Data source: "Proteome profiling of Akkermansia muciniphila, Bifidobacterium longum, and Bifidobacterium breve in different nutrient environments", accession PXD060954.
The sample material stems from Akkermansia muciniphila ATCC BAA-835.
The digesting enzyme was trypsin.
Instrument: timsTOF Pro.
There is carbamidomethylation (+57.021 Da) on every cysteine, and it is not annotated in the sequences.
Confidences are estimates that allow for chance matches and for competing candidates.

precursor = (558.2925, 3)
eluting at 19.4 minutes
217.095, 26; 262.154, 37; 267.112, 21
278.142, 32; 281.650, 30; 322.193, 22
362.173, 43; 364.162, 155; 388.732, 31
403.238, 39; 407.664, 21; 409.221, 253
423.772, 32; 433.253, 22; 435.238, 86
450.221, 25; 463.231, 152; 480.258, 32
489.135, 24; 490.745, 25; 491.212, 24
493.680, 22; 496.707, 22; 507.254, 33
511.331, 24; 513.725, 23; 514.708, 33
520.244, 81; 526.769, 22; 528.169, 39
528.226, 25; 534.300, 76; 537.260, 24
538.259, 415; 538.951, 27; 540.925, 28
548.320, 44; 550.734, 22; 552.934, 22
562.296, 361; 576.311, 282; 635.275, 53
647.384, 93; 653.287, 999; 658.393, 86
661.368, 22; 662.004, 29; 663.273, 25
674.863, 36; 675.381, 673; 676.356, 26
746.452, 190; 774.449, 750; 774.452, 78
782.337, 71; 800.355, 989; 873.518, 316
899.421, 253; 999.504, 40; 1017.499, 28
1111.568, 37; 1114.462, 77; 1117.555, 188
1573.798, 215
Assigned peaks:
409.221,y3+ +AYR
538.259,y4+ +E
653.287,y5+ +D
800.355,y6+ +F
899.421,y7+ +V
450.221,y7++
1111.568,y9+ +LV
1573.798,y13+
463.231,b4+
562.296,b5+ +V
281.650,b5++
675.381,b6+ +L
774.452,b7+ +V
873.518,b8+ +V
520.244,y4-H2O+
635.275,y5-H2O+
782.337,y6-H2O+
490.745,y8-H2O++
534.300,a5+
647.384,a6+
746.452,a7+
364.162,internal PEH
491.212,internal VFDE
576.311,internal PEHVL
Likeliest peptide: VPEHVLVVFDEAYR [0.99]
Mods: none | Calculated mass: 1671.8621 Da | Precursor mass error: -3.8 ppm | Matched intensity: 73% | Cleavages seen: 9 of 13 | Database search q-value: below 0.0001 | From protein: Histidinol-phosphate aminotransferase (hisC, B2UPR9) | Residues: 187-200 | Species: Akkermansia muciniphila | Observed mass: 1671.856 Da | Stretches of unproven order: P2-H4, A12-R14